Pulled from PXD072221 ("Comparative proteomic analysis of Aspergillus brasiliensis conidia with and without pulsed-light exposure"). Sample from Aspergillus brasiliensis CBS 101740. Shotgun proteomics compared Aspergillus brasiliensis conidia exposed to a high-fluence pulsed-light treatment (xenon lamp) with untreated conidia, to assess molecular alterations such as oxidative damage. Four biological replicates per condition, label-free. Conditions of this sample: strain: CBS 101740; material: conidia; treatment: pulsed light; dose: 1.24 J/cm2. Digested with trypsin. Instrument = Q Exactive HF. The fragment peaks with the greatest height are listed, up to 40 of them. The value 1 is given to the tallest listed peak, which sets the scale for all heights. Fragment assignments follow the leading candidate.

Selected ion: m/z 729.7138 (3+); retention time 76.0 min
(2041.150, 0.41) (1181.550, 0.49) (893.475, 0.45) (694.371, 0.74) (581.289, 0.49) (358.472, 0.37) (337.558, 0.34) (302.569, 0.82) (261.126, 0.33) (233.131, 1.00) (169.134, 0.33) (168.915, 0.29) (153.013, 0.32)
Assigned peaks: a(2) = 233.131, y(6) = 694.371, y(11) = 1181.550, y(5) = 581.289, b(7) = 893.475, b(2) = 261.126
Suggested sequence: M(+15.99)IIYKDIISGDEVLADTFK
Conf.: 90%
Competing matches: -
Modified residues: oxidation on M1
Formula: C99H159N21O32S
Precursor mass error: +0.7 ppm
Share of listed intensity explained: 55%
Backbone bonds with an ion: 5 of 18
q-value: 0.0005
Residues whose order the peaks leave open: M1-I2, I3-I7, S9-V13, A15-K19